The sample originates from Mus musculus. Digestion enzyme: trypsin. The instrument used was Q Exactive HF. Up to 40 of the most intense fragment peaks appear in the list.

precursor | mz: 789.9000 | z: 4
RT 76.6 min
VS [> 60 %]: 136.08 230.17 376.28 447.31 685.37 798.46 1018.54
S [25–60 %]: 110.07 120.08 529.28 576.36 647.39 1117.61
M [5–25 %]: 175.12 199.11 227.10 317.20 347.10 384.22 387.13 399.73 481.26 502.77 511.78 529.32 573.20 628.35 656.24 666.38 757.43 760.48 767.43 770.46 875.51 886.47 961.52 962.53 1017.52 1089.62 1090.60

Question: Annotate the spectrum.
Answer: 376.28 -> y1; 447.31 -> y2; 576.36 -> y3; 647.39 -> y4; 760.48 -> y5; 875.51 -> y6; 962.53 -> y7; 1090.60 -> y8; 317.20 -> b1; 529.28 -> b3; 628.35 -> b4; 685.37 -> b5; 798.46 -> b6; 961.52 -> b7; 1018.54 -> b8; 1117.61 -> b9; 770.46 -> a6; 1089.62 -> a9; 199.11 -> int PE-CO; 227.10 -> int PE; 347.10 -> int EC(cam)G; 387.13 -> int PEC(cam); 573.20 -> int PEC(cam)GE; 136.08 -> Imm-Y; 230.17 -> whole tag

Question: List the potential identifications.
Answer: (tmt)-SPDVGLYGVIPEC(cam)GETYQSDLAEAK(tmt)
Confidence: 99%